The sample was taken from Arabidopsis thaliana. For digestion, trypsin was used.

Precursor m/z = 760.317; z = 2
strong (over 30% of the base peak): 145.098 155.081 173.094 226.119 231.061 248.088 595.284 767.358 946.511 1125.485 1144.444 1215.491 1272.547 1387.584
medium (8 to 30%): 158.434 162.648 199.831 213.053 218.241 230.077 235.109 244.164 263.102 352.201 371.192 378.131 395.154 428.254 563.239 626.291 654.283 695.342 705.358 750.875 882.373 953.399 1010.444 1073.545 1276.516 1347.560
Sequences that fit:
#1 ATAGDTHLGGEDFDN: very strong
Modified residues: none
Elemental formula: C62H90N18O27
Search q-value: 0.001
Precursor neutral mass: 1518.619 Da
Termini: one end was not made by the enzyme
Ion assignments:
248.09 → y2
395.15 → y3
1276.52 → y12
1347.56 → y13
173.09 → b2
654.28 → b7
767.36 → b8
1010.44 → b11
1125.49 → b12
563.24 → b12²⁺
1272.55 → b13
1387.58 → b14
230.08 → y2-H2O
231.06 → y2-NH3
378.13 → y3-NH3
155.08 → b2-H2O
226.12 → b3-H2O
145.10 → a2
626.29 → a7
235.11 → DF-CO internal
263.10 → DF internal
352.20 → THL internal